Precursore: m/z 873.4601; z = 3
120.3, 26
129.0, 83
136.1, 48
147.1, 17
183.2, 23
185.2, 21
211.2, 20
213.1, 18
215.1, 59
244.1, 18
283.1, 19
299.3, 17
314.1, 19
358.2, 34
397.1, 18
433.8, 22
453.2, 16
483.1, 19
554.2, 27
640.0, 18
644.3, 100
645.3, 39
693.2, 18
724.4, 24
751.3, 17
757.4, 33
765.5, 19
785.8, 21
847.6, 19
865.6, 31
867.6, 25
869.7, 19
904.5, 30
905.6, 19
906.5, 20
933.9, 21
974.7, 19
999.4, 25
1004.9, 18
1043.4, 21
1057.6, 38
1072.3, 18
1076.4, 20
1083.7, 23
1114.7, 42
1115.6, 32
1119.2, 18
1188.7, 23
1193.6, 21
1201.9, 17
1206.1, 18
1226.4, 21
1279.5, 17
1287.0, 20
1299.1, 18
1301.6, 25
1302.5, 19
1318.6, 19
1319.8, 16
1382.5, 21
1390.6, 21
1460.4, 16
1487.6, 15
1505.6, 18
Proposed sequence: EIAYYNRFFNVSPIFIPALDTK
Assignment confidence: almost certain, 99%
Alternative assignments: nothing close
Modified residues: none
Formula: C126H184N28O33
Theoretical neutral mass: 2617.3581 Da
Mass error: +0.2 ppm
Explained intensity: 45%
Backbone bonds with an ion: 10 of 21
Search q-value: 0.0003
Residues whose order the peaks leave open: E1-I2, Y4-F8, F9-N10, V11-S12, P13-I14, P17-A18, L19-T21
Fragment matches: 120.3 [imm. F] | 129.0 [y1-18] | 136.1 [imm. Y] | 147.1 [y1] | 215.1 [a2] | 314.1 [b3] | 644.3 [y6] | 645.3 [y6 isotope] | 757.4 [y7] | 867.6 [precursor-18^3+] | 904.5 [y8] | 905.6 [y8 isotope] | 1057.6 [b8] | 1072.3 [b18^2+] | 1114.7 [y10] | 1115.6 [y10 isotope] | 1188.7 [y20^2+] | 1301.6 [b10-17] | 1302.5 [b10-17 isotope] | 1318.6 [b10]

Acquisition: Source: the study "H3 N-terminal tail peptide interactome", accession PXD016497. The sample was taken from Xenopus laevis. Recorded for this sample: material: egg extract; extract: biotinylated H3.3 N-terminal tail peptide pull-down, streptavidin beads. The digest was prepared with trypsin. Instrument and fragmentation method: Orbitrap Fusion, HCD. Fragments were measured at unit resolution, so match them within 0.5 m/z.